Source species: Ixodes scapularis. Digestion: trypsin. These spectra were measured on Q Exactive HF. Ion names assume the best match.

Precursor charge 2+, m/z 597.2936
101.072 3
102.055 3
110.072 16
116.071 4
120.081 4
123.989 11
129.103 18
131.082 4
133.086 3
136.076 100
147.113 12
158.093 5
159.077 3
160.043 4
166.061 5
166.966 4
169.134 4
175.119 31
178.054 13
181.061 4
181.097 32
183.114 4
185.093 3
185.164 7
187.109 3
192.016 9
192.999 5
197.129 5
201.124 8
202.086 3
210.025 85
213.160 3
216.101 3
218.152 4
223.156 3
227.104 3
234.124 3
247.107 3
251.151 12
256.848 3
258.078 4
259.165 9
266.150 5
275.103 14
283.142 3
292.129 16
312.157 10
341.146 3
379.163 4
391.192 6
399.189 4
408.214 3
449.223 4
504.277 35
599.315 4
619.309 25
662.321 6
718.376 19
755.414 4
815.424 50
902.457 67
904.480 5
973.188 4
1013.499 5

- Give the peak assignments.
  136.08: imm. Y | 902.46: y8 | 815.42: y7 | 504.28: y4 | 175.12: y1 | 619.31: y5 | 718.38: y6 | 292.13: b2 | 275.10: b2-17 | 312.16: int. PVD | 201.12: int. IS | 391.19: y3 | 1013.50: y9-17 | 158.09: y1-17 | 197.13: int. PV | 399.19: int. SPVD | 169.13: int. PV-28 | 379.16: b3 | 183.11: int. IS-18 | 408.21: y7^2 | 102.06: imm. E | 101.07: imm. Q | 185.09: int. SP

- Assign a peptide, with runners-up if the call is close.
  YQSPVDISER
Estimated confidence: firm